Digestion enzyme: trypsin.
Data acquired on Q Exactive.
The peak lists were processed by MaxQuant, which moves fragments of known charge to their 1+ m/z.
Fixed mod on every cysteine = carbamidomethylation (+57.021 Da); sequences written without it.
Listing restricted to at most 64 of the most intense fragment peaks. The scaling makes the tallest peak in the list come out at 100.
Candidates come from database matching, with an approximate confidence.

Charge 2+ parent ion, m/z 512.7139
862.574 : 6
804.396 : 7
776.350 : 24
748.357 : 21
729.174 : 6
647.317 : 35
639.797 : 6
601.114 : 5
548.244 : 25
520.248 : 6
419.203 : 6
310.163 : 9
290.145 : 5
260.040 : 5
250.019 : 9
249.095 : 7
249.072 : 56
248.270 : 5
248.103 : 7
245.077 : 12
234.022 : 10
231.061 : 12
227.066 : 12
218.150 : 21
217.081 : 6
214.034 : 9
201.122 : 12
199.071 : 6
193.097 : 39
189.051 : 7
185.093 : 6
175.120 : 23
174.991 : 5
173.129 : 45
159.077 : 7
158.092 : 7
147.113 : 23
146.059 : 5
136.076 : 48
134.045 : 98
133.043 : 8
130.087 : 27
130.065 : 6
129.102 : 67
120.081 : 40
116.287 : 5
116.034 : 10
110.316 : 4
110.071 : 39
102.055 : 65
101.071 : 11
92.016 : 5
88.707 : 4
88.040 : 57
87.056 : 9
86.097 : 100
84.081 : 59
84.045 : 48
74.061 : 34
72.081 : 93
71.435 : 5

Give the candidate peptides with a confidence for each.
FRDEVEDD [very high, 98%]

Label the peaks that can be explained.
- 134.045: y(1)
- 72.081: immonium V
- 102.055: immonium E
- 88.040: immonium D
- 249.072: y(2)
- 84.045: immonium E-H2O
- 120.081: immonium F
- 647.317: b(5)
- 548.244: b(4)
- 776.350: b(6)
- 748.357: a(6)
- 231.061: y(2)-H2O
- 116.034: y(1)-H2O
- 419.203: b(3)
- 520.248: a(4)

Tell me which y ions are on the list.
y1 and y2.

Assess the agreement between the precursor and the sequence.
Theory gives m/z 512.7145; the error is then -1.2 ppm.

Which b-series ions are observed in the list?
b3, b4, b5 and b6.

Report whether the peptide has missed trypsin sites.
Yes, 1; the enzyme did not cut after R2.